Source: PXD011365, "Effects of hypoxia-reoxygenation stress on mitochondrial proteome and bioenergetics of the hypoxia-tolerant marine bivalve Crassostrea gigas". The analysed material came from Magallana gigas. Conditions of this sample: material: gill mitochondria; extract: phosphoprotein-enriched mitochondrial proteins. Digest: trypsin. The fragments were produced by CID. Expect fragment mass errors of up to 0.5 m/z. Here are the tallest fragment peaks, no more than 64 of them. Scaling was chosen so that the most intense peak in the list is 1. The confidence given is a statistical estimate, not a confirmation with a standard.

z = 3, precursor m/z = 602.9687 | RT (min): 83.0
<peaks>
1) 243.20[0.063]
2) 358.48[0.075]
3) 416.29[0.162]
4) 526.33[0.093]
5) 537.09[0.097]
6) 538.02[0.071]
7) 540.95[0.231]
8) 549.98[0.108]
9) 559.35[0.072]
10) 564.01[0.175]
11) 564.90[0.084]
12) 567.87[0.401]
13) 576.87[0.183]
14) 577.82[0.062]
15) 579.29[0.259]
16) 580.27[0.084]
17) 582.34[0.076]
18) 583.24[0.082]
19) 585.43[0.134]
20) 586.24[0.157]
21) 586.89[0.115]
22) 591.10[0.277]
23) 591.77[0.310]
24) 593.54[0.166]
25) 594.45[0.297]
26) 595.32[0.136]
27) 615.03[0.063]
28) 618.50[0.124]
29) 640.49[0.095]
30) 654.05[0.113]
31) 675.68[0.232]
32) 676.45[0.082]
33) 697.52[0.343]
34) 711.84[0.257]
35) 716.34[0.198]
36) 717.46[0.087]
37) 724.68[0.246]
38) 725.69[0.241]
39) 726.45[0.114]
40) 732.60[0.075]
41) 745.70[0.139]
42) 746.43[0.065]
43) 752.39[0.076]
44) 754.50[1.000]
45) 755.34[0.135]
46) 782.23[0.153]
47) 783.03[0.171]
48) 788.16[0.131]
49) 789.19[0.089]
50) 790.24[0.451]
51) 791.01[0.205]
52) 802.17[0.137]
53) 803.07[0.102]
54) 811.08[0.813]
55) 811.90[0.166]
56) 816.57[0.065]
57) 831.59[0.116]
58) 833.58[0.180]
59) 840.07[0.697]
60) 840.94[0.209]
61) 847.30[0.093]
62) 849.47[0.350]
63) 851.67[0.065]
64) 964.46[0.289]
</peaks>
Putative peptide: KDLTNFIQMHYSPGR
Confidence: firm
Alternative assignments: nothing close
Mods: none
Formula: C80H123N23O23S
Monoisotopic mass: 1805.8883 Da
Precursor error: -2.2 ppm
Explained intensity: 16%
Neutral mass: 1805.884 Da
Stretches of unproven order: D2-T4, F6-Q8, S12-R15
Peak annotations:
y4: 416.29
y5: 579.29
y6: 716.34
y7: 847.30
y10(2+): 618.50
y11(2+): 675.68
y14(2+): 840.07
b10(2+): 615.03
y5 isotope: 580.27
y6 isotope: 717.46